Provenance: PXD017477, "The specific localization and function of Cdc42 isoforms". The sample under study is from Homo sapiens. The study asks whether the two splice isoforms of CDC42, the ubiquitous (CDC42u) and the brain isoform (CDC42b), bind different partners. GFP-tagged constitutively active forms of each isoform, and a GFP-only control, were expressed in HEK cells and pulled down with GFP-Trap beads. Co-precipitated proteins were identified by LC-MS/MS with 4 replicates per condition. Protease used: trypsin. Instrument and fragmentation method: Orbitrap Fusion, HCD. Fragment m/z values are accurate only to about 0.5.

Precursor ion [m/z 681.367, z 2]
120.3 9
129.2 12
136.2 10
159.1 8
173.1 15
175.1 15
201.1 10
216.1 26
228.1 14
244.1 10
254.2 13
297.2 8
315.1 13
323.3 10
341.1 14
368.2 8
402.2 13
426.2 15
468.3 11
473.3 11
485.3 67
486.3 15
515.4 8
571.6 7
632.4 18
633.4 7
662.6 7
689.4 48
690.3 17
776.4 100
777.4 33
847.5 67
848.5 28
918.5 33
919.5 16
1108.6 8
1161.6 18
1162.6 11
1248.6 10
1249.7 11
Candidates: {"ARRTTSSSGVSPR": "99%"}
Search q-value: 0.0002
Protein match: Isoform 2 of DDB1- and CUL4-associated factor 10 (DCAF10, Q5QP82-2)
Observed mass: 1360.719 Da
Identified fragments:
mz,ion
175.1,y1
228.1,b2
254.2,y2-H2O
341.1,y3-H2O
468.3,b4-NH3
485.3,b4
486.3,b4 iso1
515.4,y5
689.4,y7
690.3,y7 iso1
776.4,y8
777.4,y8 iso1
847.5,b8
848.5,b8 iso1